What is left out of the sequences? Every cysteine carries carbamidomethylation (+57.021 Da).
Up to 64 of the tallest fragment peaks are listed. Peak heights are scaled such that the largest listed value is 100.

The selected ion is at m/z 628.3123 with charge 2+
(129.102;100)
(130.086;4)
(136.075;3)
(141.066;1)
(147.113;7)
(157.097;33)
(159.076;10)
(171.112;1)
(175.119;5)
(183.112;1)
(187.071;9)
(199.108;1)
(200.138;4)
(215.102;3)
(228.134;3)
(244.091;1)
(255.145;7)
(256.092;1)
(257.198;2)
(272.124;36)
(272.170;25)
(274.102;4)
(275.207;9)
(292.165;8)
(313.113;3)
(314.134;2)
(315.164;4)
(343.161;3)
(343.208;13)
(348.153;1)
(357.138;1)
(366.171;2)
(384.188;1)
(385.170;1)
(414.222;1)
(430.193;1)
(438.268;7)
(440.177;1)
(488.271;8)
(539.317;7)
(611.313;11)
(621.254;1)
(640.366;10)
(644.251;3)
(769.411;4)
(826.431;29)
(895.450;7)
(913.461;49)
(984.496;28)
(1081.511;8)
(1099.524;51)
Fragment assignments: {"147.113": "y1 +K", "275.207": "y2 +K", "438.268": "y3 +Y", "539.317": "y4 +T", "640.366": "y5 +T", "769.411": "y6 +E", "826.431": "y7 +G", "913.461": "y8 +S", "984.496": "y9 +A", "1099.524": "y10 +D", "157.097": "b2 +GV", "272.124": "b3 +D", "343.161": "b4 +A", "430.193": "b5 +S", "130.086": "y1-NH3", "257.198": "y2-H2O", "895.450": "y8-H2O", "1081.511": "y10-H2O", "129.102": "a2", "315.164": "a4", "141.066": "internal AS-H2O", "159.076": "internal AS", "187.071": "internal DA", "215.102": "internal VD", "256.092": "internal DAS-H2O", "274.102": "internal DAS", "292.165": "internal YK", "136.075": "Y immonium"}
Interpretation: GVDASGETTYKK [confident, 99%]
Modified residues: none
Elemental formula: C53H86N14O21
Precursor mass error: +0.7 ppm
Intensity explained: 81%
Bond coverage: 10 of 11
Protein: Phosphatidylinositol 4-phosphate 5-kinase type-1 gamma (PIP5K1C, O60331)
Taxon: Homo sapiens
Observed mass: 1254.610 Da
Order not shown by the fragments: G1-V2

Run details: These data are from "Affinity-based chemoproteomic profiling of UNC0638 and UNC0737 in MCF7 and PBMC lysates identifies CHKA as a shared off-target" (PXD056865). Taxonomy: Homo sapiens. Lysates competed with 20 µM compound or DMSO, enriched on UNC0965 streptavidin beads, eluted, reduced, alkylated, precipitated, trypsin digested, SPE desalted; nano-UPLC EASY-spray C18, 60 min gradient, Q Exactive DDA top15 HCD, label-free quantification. Conditions of this sample: strain: peripheral blood mononuclear cells; material: whole cell lysate; extract: affinity pull-down on immobilised UNC0965 (biotinylated UNC0638). Peptides were generated by digestion with trypsin. Instrument of acquisition: Q Exactive. The software merged each recognised isotope cluster into one peak at charge 1.